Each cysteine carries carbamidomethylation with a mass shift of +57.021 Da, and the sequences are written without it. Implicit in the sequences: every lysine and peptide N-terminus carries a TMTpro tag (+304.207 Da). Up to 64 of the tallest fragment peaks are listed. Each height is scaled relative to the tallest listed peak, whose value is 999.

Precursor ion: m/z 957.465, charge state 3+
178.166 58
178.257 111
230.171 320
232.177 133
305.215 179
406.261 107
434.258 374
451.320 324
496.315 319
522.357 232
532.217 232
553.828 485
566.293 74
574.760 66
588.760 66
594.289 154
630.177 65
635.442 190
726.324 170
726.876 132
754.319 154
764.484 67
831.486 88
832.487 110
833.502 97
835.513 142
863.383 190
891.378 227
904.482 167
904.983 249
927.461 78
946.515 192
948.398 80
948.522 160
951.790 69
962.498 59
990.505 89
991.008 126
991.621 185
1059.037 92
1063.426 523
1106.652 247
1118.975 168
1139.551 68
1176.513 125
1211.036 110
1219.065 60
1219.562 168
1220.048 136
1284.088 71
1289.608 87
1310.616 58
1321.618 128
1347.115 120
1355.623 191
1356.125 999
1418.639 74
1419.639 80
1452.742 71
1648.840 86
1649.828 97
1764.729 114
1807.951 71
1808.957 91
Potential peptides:
#1 ECCHGDLLECADDRAELAK (0.99)
PTMs: only the fixed ones | Monoisotopic mass: 2869.3654 Da | Share of listed intensity explained: 61% | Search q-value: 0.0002 | Neutral mass: 2869.373 Da | Residues whose order the peaks leave open: L8-E9, C10-D12, R14-A15
Labelled peaks:
305.215 cleaved tag
406.261 a(1)
434.258 b(1)
451.320 y(1)
496.315 y(6)^2+
522.357 y(2)
532.217 b(6)^2+
553.828 y(7)^2+
566.293 a(2)
588.760 b(7)^2+
594.289 b(2)
635.442 y(3)
726.324 a(3)
726.876 y(10)^2+
754.319 b(3)
764.484 y(4)
863.383 a(4)
891.378 b(4)
904.482 y(13)^2+
904.983 y(13)^2+ isotope
948.398 b(5)
951.790 precursor-17^3+
990.505 y(15)^2+
991.008 y(15)^2+ isotope
991.621 y(6)
1059.037 y(16)^2+
1063.426 b(6)
1106.652 y(7)
1176.513 b(7)
1219.065 y(18)^2+
1219.562 y(18)^2+ isotope
1418.639 b(9)
1419.639 b(9) isotope
1452.742 y(10)
1764.729 b(12)
1807.951 y(13)
1808.957 y(13) isotope

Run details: Organism: Mus musculus. Protein cleavage by trypsin. The measurements used Orbitrap Fusion Lumos as the mass spectrometer and HCD for fragmentation.